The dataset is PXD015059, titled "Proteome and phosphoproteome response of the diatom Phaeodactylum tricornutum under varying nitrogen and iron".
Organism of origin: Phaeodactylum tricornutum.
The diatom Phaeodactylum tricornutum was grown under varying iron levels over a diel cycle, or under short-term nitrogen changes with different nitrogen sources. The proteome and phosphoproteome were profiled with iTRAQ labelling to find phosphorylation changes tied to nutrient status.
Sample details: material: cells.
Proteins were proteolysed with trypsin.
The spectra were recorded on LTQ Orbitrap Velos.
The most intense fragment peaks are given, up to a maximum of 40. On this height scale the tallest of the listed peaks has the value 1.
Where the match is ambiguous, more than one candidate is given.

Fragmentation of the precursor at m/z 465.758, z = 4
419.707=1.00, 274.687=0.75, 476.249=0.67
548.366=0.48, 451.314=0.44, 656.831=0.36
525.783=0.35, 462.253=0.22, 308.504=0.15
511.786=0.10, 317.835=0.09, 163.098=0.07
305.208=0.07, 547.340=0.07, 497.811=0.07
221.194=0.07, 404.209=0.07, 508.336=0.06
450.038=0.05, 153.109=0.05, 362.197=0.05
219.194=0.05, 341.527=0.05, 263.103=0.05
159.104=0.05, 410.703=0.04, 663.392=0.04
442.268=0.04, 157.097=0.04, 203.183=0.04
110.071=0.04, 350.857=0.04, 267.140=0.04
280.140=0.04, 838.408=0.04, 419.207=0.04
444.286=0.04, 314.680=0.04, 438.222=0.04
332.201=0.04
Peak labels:
451.314	y1
548.366	y2
274.687	y2 2+
663.392	y3
332.201	y3 2+
442.268	b1
362.197	b4 2+
838.408	b5
419.707	b5 2+
280.140	b5 3+
476.249	b6 2+
317.835	b6 3+
525.783	b7 2+
350.857	b7 3+
656.831	b9 2+
438.222	b9 3+
410.703	b5-H2O 2+
263.103	internal-FD
110.071	imm. H
Top hit: (itraq8)-HSGHDIVFDPK(itraq8)
Conf.: 99%
PTMs: an iTRAQ 8-plex tag on the N-terminus and an iTRAQ 8-plex tag on K11 | Theoretical neutral mass: 1859.0151 Da | Organism: Phaeodactylum tricornutum | Observed mass: 1859.003 Da